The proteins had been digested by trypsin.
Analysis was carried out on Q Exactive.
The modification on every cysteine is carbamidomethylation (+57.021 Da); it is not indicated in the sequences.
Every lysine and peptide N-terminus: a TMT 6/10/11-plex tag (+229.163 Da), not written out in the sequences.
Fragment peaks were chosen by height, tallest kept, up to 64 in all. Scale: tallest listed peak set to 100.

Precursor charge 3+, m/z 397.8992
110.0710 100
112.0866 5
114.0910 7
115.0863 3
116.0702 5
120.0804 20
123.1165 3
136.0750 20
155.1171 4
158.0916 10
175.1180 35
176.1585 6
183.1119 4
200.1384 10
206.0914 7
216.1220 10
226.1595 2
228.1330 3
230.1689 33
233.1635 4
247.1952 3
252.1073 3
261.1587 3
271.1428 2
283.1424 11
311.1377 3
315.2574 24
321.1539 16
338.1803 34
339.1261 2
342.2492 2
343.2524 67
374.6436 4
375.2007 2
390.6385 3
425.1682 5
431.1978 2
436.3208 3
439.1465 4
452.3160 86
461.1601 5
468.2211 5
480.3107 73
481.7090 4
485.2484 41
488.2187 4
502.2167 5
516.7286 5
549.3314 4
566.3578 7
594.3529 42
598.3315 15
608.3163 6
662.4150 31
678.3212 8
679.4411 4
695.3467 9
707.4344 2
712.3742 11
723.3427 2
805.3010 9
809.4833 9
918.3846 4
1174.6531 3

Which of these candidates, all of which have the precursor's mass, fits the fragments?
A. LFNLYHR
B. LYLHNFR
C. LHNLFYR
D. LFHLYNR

C

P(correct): 0.99
Peak labels:
m/z 110.0710: imm(H)
m/z 452.3160: a(2)
m/z 480.3107: b(2)
m/z 343.2524: b(1)
m/z 594.3529: b(3)
m/z 485.2484: y(3)
m/z 175.1180: y(1)
m/z 338.1803: y(2)
m/z 230.1689: intact tag
m/z 315.2574: a(1)
m/z 120.0804: imm(F)
m/z 136.0750: imm(Y)
m/z 321.1539: y(2)-NH3
m/z 598.3315: y(4)
m/z 712.3742: y(5)
m/z 283.1424: int. FY-CO
m/z 200.1384: int. NL-CO
m/z 158.0916: y(1)-NH3
m/z 695.3467: y(5)-NH3
m/z 566.3578: a(3)
m/z 112.0866: imm(R-NH3)
m/z 468.2211: y(3)-NH3
m/z 233.1635: int. LF-CO
m/z 679.4411: a(4)
m/z 311.1377: int. FY
m/z 228.1330: int. NL
m/z 252.1073: int. HN
m/z 261.1587: int. LF
m/z 707.4344: b(4)
m/z 375.2007: int. NLF